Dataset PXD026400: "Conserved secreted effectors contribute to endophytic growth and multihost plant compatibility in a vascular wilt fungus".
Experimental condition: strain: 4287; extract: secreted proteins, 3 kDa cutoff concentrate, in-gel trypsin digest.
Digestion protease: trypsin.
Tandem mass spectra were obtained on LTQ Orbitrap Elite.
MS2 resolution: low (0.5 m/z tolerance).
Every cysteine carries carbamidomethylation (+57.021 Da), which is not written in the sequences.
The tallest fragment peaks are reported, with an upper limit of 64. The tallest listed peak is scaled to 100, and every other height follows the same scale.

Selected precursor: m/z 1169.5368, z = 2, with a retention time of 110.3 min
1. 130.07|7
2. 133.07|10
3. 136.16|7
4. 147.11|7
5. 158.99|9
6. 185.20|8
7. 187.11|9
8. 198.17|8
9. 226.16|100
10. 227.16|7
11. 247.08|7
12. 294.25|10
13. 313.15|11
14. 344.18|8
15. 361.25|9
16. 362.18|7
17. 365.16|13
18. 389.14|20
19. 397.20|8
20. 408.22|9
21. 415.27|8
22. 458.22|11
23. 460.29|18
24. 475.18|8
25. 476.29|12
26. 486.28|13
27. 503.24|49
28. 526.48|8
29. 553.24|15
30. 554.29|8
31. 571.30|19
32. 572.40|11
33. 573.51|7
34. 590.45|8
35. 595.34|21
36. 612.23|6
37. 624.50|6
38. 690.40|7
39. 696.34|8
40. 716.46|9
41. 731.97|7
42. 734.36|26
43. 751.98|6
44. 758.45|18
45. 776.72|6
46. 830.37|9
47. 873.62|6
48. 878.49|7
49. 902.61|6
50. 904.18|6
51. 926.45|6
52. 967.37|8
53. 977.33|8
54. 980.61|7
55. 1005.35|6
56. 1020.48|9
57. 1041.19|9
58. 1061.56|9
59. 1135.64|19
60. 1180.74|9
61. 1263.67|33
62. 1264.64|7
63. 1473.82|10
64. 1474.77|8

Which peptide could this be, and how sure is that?
QFSPQYNPLGADFDYTEAFK
Estimated confidence: confident

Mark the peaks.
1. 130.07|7 y1-NH3
2. 133.07|10 ?
3. 136.16|7 imm. Y
4. 147.11|7 y1
5. 158.99|9 ?
6. 185.20|8 ?
7. 187.11|9 ?
8. 198.17|8 ?
9. 226.16|100 ?
10. 227.16|7 ?
11. 247.08|7 ?
12. 294.25|10 y2
13. 313.15|11 ?
14. 344.18|8 ?
15. 361.25|9 ?
16. 362.18|7 ?
17. 365.16|13 y3
18. 389.14|20 ?
19. 397.20|8 ?
20. 408.22|9 ?
21. 415.27|8 ?
22. 458.22|11 ?
23. 460.29|18 b4
24. 475.18|8 ?
25. 476.29|12 y4-H2O
26. 486.28|13 ?
27. 503.24|49 ?
28. 526.48|8 ?
29. 553.24|15 ?
30. 554.29|8 ?
31. 571.30|19 b5-NH3
32. 572.40|11 ?
33. 573.51|7 ?
34. 590.45|8 ?
35. 595.34|21 y5
36. 612.23|6 ?
37. 624.50|6 ?
38. 690.40|7 ?
39. 696.34|8 ?
40. 716.46|9 ?
41. 731.97|7 ?
42. 734.36|26 b6-NH3
43. 751.98|6 ?
44. 758.45|18 y6
45. 776.72|6 ?
46. 830.37|9 ?
47. 873.62|6 y7
48. 878.49|7 ?
49. 902.61|6 ?
50. 904.18|6 ?
51. 926.45|6 ?
52. 967.37|8 ?
53. 977.33|8 ?
54. 980.61|7 ?
55. 1005.35|6 ?
56. 1020.48|9 y8
57. 1041.19|9 ?
58. 1061.56|9 ?
59. 1135.64|19 y9
60. 1180.74|9 ?
61. 1263.67|33 y11
62. 1264.64|7 y11 iso1
63. 1473.82|10 y13
64. 1474.77|8 y13 iso1

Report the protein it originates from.
Catalase-peroxidase (katG, A0A8H5ENG7), residues 73 to 92.

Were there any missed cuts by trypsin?
No missed cleavages.

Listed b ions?
b4.